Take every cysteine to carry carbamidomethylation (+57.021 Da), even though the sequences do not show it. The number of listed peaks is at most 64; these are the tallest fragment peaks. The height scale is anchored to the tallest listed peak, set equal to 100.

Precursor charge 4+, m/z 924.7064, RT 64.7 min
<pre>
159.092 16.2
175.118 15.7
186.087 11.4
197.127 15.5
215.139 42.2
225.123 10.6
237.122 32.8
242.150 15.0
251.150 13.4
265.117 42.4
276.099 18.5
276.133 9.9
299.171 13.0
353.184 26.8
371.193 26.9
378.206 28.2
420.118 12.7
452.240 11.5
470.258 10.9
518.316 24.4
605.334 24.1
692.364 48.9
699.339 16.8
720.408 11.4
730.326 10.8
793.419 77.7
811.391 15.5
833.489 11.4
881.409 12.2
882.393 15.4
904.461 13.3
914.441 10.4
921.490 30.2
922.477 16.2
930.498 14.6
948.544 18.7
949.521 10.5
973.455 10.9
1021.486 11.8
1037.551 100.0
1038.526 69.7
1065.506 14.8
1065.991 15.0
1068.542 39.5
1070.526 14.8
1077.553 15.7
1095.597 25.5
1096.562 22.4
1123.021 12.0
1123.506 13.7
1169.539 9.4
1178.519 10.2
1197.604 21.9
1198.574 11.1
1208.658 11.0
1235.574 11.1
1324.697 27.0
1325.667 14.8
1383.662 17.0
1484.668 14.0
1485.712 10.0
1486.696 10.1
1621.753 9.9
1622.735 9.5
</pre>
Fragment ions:
* 175.118 = y1 +R
* 518.316 = y4 +PVF
* 605.334 = y5 +S
* 692.364 = y6 +S
* 793.419 = y7 +T
* 921.490 = y8 +Q
* 1068.542 = y9 +F
* 1197.604 = y10 +E
* 1383.662 = y11 +W
* 1621.753 = y13 +HT
* 811.391 = y13++
* 1065.506 = y18++
* 1123.021 = y19++ +D
* 371.193 = b3 +ELQ
* 470.258 = b4 +V
* 720.408 = b6 +LH
* 833.489 = b7 +I
* 1095.597 = b9 +DF
* 1208.658 = b10 +L
* 904.461 = y8-NH3
* 452.240 = y8-H2O++
* 914.441 = y15-H2O++
* 1178.519 = y20-NH3++
* 1235.574 = y21-NH3++
* 225.123 = b2-H2O
* 353.184 = b3-H2O
* 930.498 = b8-H2O
* 1077.553 = b9-H2O
* 215.139 = a2
* 186.087 = internal NA
* 197.127 = internal PV
* 242.150 = internal LQ
* 251.150 = internal LH
* 276.133 = internal FQ
* 159.092 = immonium W
Potential peptides:
- ELQVLHIDFLNQDNAVSHHTWEFQTSSPVFR selected as M+1 (0.80)
- ELQVLHIDFLN[Deamidated]QDNAVSHHTWEFQTSSPVFR (0.05)
- another sequence or form (0.15)

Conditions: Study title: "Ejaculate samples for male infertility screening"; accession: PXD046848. Species of origin: Homo sapiens. Sample conditions: material: seminal plasma; clinical group: healthy normozoospermic fertile. Enzymatic digestion was performed using trypsin. The instrument used was Q Exactive HF.